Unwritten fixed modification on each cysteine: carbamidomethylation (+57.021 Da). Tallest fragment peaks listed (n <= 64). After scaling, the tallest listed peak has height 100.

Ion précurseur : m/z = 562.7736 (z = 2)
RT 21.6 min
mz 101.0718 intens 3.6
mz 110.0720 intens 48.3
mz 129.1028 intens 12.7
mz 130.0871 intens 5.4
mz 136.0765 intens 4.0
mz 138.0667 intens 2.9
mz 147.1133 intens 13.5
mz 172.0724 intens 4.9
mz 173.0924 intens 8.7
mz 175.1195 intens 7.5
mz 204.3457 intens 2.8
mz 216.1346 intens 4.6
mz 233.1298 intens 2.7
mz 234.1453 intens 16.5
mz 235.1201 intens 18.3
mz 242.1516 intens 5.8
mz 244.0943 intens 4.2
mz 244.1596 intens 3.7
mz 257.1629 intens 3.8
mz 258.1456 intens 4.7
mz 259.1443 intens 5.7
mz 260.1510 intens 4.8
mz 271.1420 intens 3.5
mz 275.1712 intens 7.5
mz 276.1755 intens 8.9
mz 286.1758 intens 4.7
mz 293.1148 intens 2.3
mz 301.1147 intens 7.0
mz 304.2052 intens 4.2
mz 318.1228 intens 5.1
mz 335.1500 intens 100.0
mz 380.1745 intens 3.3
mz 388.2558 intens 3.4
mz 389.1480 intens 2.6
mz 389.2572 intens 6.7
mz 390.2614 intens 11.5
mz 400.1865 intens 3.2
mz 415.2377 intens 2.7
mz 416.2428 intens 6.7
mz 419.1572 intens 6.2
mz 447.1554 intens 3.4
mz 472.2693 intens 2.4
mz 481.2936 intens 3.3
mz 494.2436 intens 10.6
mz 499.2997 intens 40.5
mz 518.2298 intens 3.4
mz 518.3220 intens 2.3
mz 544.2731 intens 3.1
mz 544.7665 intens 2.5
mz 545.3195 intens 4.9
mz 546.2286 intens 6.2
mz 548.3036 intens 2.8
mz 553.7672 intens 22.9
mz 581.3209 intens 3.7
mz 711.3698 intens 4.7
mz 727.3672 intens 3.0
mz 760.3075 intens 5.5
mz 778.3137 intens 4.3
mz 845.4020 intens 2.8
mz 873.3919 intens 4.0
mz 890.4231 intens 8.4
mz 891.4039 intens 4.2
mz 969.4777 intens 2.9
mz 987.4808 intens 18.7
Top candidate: not identified

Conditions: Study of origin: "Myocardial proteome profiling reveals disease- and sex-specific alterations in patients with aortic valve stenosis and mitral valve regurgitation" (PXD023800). Sample organism: Homo sapiens. Conditions of this sample: run type: pooled QC; method: Q Exactive HF-X, label-free data-dependent acquisition, unfractionated. Protease for the digest: trypsin. Fragmentation | HCD.